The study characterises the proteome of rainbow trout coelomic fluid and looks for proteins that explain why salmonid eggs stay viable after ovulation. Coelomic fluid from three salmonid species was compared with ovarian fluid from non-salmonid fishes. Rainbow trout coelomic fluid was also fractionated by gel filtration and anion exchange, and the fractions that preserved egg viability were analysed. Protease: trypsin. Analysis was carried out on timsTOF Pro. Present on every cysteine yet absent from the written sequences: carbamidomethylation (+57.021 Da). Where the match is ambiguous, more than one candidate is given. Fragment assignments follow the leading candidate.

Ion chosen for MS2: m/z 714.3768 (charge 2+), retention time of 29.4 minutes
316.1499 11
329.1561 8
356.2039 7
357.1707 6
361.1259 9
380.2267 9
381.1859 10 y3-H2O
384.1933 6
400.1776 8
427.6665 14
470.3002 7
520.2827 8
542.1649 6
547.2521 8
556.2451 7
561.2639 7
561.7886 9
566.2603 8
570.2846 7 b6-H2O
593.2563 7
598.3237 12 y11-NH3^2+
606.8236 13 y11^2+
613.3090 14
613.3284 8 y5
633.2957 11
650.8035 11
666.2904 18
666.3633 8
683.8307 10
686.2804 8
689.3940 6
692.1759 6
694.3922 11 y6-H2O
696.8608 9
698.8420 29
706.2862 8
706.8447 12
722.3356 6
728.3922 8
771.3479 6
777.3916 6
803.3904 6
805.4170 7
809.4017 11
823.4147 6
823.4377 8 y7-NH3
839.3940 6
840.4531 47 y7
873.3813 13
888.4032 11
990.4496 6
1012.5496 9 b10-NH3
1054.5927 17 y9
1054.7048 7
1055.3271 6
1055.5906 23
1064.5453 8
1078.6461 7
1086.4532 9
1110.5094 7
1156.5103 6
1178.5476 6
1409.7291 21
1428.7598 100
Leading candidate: NTGTTIQVTLDHK
Reliability: probable, 90%
Alternative assignments: none in contention
Modifications: none
Chemical formula: C60H102N18O22
Cleavages seen: 4 of 12
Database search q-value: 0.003
Order not shown by the fragments: N1-T2, G3-T4, T5-I6, Q7-V8, T9-K13